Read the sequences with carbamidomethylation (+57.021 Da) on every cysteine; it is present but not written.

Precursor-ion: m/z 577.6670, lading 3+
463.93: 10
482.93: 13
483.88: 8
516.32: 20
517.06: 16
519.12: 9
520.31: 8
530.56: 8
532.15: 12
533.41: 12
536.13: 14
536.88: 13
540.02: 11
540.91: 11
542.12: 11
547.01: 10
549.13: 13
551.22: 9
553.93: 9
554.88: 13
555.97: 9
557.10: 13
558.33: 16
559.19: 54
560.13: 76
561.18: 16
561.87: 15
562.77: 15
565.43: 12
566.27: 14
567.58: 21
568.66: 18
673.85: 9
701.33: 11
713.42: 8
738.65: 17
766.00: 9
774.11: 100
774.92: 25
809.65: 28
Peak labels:
560.13 → y9^2
566.27 → b10^2
673.85 → y11^2
713.42 → y6
738.65 → y12^2
774.11 → y13^2
809.65 → y14^2
First choice: LAAELNKFMLEKVPK, probability 98%
PTMs: none
Formula: C80H135N19O21S
Mass error: -0.5 ppm
Bond coverage: 7 of 14
Source protein: Propionyl-CoA carboxylase alpha chain, mitochondrial (Pcca, Q91ZA3)
Residues: 638-652
Species: Mus musculus
Observed mass: 1729.979 Da
Residues whose order the peaks leave open: L5-N6, K7-M9, E11-K15

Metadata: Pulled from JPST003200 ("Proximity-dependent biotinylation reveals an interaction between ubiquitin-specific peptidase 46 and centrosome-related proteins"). This sample is of Mus musculus origin. Experimental condition: strain: Neuro2a; material: cells; treatment: biotin; extract: streptavidin pull-down, SDS-PAGE gel slice, in-gel trypsin digest; method: nanoLC C18, LTQ-Orbitrap Velos Pro, data-dependent CID. Proteins were subjected to digestion with trypsin. The fragment scans are low resolution (about ±0.5 m/z).